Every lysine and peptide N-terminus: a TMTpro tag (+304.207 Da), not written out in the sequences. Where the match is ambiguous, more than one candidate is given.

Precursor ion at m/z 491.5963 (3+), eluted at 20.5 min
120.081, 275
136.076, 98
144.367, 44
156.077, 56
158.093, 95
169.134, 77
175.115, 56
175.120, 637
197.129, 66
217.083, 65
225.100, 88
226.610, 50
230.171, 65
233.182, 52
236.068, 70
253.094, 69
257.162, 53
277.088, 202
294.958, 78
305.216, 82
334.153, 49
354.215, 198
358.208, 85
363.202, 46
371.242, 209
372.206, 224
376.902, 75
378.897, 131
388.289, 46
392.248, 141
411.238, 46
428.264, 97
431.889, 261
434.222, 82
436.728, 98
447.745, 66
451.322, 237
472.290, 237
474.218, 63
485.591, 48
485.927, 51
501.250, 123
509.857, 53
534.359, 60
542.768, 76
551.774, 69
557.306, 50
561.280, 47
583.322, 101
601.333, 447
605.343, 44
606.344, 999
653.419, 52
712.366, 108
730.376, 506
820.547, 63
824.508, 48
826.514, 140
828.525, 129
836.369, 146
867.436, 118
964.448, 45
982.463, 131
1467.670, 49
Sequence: SVDHEETPVR 0.99
Precursor error: +5.4 ppm | Intensity explained: 62% | Protein match: Discoidin, CUB and LCCL domain-containing protein 2 (Dcbld2, Q91ZV3) | Location: 582-591 | Organism: Mus musculus | Residues the ladder does not order: P8-V9
Identified fragments:
158.093 y1-NH3+
169.134 internal PV-CO
175.120 y1+
197.129 internal PV
225.100 internal DH-CO
253.094 internal DH
257.162 y2-NH3+
305.216 whole tag
354.215 y3-NH3+
363.202 b4-H2O++
371.242 y3+
372.206 b4++
392.248 b1+
434.222 y7++
436.728 b5++
472.290 y4+
485.591 parent-H2O+++
485.927 parent-H2O+++ iso1
501.250 b6++
542.768 b7-H2O++
551.774 b7++
583.322 y5-H2O+
601.333 y5+
606.344 b3+
712.366 y6-H2O+
730.376 y6+
867.436 y7+
964.448 y8-H2O+
982.463 y8+

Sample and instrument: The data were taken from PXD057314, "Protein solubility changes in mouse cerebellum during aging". The biological source of the sample is Mus musculus. Sample details: run type: fraction series; material: cerebellum; fraction: 20. The protease used was trypsin. MS2 spectra: HCD, acquired on Orbitrap Exploris 480.